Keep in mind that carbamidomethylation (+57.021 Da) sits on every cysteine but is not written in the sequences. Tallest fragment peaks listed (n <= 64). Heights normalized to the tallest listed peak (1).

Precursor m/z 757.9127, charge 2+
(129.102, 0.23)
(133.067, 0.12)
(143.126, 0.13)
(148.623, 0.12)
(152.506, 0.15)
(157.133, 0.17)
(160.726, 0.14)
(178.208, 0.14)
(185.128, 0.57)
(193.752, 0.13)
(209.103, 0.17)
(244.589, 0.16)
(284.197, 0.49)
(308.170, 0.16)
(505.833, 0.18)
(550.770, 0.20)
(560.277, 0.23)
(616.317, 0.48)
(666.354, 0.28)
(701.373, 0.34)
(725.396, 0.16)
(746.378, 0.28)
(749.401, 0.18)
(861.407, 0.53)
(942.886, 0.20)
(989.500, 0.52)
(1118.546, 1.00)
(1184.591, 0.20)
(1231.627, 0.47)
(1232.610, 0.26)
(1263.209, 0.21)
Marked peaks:
y6	746.38
y7 +D	861.41
y8 +K	989.50
y9 +E	1118.55
y10 +I	1231.63
y10²⁺	616.32
y12²⁺ +AV	701.37
b2 +IA	185.13
b3 +V	284.20
y9-H2O²⁺	550.77
a2	157.13
parent-NH3²⁺	749.40
First choice: IAVIEKDNEEAKR, almost certain
Molecular formula: C64H111N19O23
Theoretical neutral mass: 1513.8100 Da
Bond coverage: 7 of 12
From protein: Elongation factor Ts (tsf, A5FJI4)
Residues: 208-220
Measured neutral mass: 1513.811 Da
Order not fixed by the main ion series: N8-R13

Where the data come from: Sample species: Flavobacterium johnsoniae UW101. Recorded for this sample: strain: UW101; extract: SDS-PAGE gel bands, trypsin digest. Digestion: trypsin. The instrument in this experiment was Orbitrap Fusion Lumos.